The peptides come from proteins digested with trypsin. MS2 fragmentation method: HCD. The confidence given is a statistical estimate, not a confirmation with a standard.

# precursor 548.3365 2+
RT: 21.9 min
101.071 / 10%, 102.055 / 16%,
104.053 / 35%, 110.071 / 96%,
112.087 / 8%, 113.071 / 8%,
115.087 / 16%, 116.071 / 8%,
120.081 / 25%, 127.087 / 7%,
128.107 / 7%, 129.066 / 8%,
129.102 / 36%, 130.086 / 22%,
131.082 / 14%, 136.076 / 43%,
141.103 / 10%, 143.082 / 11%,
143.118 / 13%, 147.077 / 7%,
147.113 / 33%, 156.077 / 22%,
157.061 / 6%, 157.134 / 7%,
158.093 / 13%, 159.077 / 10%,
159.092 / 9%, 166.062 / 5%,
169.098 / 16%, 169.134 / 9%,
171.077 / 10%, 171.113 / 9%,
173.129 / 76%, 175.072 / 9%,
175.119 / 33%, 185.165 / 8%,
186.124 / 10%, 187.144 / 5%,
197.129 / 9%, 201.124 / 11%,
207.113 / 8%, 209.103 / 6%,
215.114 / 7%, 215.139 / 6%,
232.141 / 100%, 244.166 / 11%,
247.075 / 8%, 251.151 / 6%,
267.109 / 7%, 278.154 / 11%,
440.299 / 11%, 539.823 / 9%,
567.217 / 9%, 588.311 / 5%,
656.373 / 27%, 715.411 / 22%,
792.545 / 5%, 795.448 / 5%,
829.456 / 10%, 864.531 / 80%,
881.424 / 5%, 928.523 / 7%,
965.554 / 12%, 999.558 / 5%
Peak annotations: y_1 175.119 | y_2 232.141 | y_6 656.373 | b_2 171.113 | b_4 440.299 | b_8 864.531 | y_1-17 158.093 | y_2-17 215.114 | y_7-17 795.448 | y_9-17 965.554 | a_2 143.118 | p-17(2+) 539.823 | imm. R-17 112.087
Peptide call: IGIRPVIDGR
P(correct): 0.90
Modifications: none | Error: +2.2 ppm | Share of listed intensity explained: 30% | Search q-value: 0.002 | Precursor neutral mass: 1094.658 Da | Order taken from the database: I1-G2, I3-R4, P5-D8